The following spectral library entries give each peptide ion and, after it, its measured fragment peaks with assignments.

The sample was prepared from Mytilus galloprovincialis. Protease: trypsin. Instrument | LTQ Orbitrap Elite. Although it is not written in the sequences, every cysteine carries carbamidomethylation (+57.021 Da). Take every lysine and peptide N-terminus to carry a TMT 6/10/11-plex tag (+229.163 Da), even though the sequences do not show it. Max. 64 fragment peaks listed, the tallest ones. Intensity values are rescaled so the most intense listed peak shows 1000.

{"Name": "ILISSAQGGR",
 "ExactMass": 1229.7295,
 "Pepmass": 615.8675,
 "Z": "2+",
 "msms": [[101.070,45,"imm Q"],[110.071,96],[112.086,56,"imm R-NH3"],[115.085,44],[116.069,35],[136.075,59],[158.091,134,"y(1)-NH3"],[173.148,38],[175.118,163,"y(1)"],[186.152,63],[188.159,79],[199.179,51],[200.102,45],[215.112,48,"y(2)-NH3"],[227.174,52],[228.097,42],[230.169,1000,"tag ion"],[248.179,135],[251.246,473],[255.246,429],[255.259,572],[257.253,738],[259.260,575],[259.272,619],[261.266,828],[272.134,55,"y(3)-NH3"],[315.257,227,"a(1)"],[343.251,271,"b(1)"],[349.302,36],[369.248,48],[374.165,41,"int. SSAQ"],[376.272,36],[400.191,51,"y(4)-NH3"],[445.777,218],[445.809,223],[456.335,260,"b(2)"],[463.306,56],[569.420,93,"b(3)"],[575.285,48,"y(6)"],[638.439,62,"b(4)-H2O"],[656.451,81,"b(4)"],[662.317,121,"y(7)"],[693.208,37],[712.200,43],[719.186,36],[725.471,49,"b(5)-H2O"],[743.479,101,"b(5)"],[775.397,177,"y(8)"],[840.796,38],[867.373,38],[888.483,294,"y(9)"],[939.280,40],[998.928,43],[1001.563,90],[1055.575,61],[1072.604,154],[1073.602,452],[1076.618,186],[1077.607,76],[1125.742,41],[1162.138,46],[1195.105,46],[1230.730,203,"precursor"],[1235.001,48]]}
Assignment confidence: 99%